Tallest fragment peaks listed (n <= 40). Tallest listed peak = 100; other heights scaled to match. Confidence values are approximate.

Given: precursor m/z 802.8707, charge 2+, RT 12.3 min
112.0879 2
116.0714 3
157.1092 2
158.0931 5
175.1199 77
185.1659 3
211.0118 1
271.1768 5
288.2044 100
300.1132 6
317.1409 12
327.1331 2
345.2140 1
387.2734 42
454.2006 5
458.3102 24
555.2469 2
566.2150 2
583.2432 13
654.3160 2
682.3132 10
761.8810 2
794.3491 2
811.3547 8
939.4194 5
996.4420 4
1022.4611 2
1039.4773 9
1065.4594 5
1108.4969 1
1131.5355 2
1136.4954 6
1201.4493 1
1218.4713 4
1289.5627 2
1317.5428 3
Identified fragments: 175.12 = y1 +R, 288.20 = y2 +L, 387.27 = y3 +V, 458.31 = y4 +A, 317.14 = b2 +C[Carbamidomethyl]R, 454.20 = b3 +H, 583.24 = b4 +E, 682.31 = b5 +V, 811.35 = b6 +E, 939.42 = b7 +Q, 996.44 = b8 +G, 1218.47 = b10 +C[Trioxidation]A, 1317.54 = b11 +V, 157.11 = y1-18, 158.09 = y1-17, 271.18 = y2-17, 300.11 = b2-17, 566.22 = b4-17, 1201.45 = b10-17, 555.25 = a4, 654.32 = a5, 112.09 = imm(R-17)
Interpretation: C[Carbamidomethyl]RHEVEQGC[Trioxidation]AVLR
Est. probability: 90%
PTMs: carbamidomethylation on C1 and trioxidation on C9 | Intensity explained: 89% | From protein: Talin rod domain-containing protein 1 (TLNRD1, Q9H1K6) | Location: 156-168 | Measured neutral mass: 1603.727 Da

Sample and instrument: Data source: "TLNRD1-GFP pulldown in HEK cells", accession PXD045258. Species sampled: Homo sapiens. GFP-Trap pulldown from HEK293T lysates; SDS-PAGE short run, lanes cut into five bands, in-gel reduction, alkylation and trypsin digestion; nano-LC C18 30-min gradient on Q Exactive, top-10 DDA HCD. Conditions of this sample: strain: HEK293T; material: cell lysate; genotype: transient expression of GFP-TLNRD1; treatment: GFP-TLNRD1 bait; medium: DMEM with 10% fetal bovine serum; extract: GFP-Trap pulldown. The proteins had been digested by trypsin. Measured on Orbitrap Fusion Lumos (HCD).